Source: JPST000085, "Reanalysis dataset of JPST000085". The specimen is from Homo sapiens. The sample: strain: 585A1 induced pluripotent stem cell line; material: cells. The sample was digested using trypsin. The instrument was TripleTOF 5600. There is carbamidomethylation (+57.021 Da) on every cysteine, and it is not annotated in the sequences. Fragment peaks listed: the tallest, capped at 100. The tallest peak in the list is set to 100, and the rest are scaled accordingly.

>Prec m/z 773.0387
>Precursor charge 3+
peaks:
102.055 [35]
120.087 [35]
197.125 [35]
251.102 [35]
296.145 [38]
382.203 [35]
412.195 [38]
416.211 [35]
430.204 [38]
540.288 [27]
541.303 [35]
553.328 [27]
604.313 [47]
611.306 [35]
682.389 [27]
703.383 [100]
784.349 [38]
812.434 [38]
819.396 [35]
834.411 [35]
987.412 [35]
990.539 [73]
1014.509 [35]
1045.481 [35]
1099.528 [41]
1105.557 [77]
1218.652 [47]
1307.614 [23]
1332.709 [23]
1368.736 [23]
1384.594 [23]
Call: SYSECYPVLLDGVMVGWVDK
Estimated probability: 0.90
Modifications: only the fixed ones
Formula: C105H157N23O32S2
Calculated monoisotopic mass: 2316.0806 Da
Mass error: +5.9 ppm
Backbone bonds with an ion: 5 of 19
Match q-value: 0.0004
From protein: DNA-directed RNA polymerase I subunit RPA2 (POLR1B, Q9H9Y6)
Species: Homo sapiens
Precursor neutral mass: 2316.094 Da
Order not fixed by the main ion series: S1-Y2, S3-G12, G16-K20
Fragment annotation: {"703.38": "y6", "604.31": "y5", "102.06": "immonium E", "251.10": "b2", "834.41": "y7", "1384.59": "b12"}